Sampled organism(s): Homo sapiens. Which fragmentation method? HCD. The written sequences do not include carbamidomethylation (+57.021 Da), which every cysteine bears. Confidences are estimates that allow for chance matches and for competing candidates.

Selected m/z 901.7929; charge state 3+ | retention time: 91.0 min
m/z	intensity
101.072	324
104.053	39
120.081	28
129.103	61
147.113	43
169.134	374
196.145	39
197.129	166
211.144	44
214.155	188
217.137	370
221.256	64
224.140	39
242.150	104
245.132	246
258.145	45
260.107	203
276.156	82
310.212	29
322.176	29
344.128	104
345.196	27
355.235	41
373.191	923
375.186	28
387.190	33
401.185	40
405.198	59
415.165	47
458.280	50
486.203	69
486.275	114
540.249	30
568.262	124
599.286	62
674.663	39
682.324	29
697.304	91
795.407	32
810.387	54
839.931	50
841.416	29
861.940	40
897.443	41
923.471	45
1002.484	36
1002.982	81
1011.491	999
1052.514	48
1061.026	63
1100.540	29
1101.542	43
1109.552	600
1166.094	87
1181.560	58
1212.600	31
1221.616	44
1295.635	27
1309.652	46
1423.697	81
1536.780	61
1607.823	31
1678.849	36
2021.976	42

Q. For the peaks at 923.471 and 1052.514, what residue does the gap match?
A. Subtraction gives 129.043, which matches the residue mass of glutamate (E) (129.043).

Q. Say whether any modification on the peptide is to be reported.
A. Modifications to report: none.

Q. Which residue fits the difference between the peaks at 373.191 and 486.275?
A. A gap of 113.084 fits leucine or isoleucine (L/I), residue mass 113.084.

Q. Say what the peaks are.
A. y1 +K (147.113); y2 +E (276.156); y3 +E (405.198); y4 +Y (568.262); y5 +E (697.304); y6 +L (810.387); y7 +L (923.471); y8 +E (1052.514); y9 +E (1181.560); y10 +K (1309.652); y11 +N (1423.697); y12 +L (1536.780); y13 +A (1607.823); y14 +A (1678.849); y14 2+ (839.931); y15 2+ +D (897.443); y17 +PM (2021.976); y17 2+ (1011.491); y18 2+ +V (1061.026); y19 2+ +P (1109.552); y20 2+ +L (1166.094); y22 2+ +MQ (1295.635); b2 +IM (245.132); b3 +Q (373.191); b4 +L (486.275); y1-H2O (129.103); y2-H2O (258.145); y3-H2O (387.190); y13-H2O 2+ (795.407); y17-H2O 2+ (1002.484); y17-NH3 2+ (1002.982); y19-H2O 2+ (1100.540); y21-NH3 2+ (1221.616); a2 (217.137); a3 (345.196); a4 (458.280); internal-PV-CO (169.134); internal-PV (197.129); internal-LP (211.144); internal-QL-CO (214.155); internal-QL (242.150); internal-MQ (260.107); internal-LPV (310.212); internal-PMD (344.128); internal-PMDA (415.165); internal-PMDAA (486.203); internal-PVPMD (540.249); internal-PMDAAL (599.286); Q immonium (101.072); M immonium (104.053)

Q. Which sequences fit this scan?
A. IMQLPVPMDAALNKEELLEYEEK
Certainty: 99%
Other contenders: -

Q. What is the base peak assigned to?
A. m/z 1011.491: y17 2+, the last 17 residues (PMDAALNKEELLEYEEK), charge 2+.

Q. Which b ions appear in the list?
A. b2, b3 and b4.

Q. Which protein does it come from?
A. Ubiquitin carboxyl-terminal hydrolase 5 (USP5, P45974), residues 486 to 508.

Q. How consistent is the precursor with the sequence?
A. +0.8 ppm, based on a calculated m/z of 901.7922.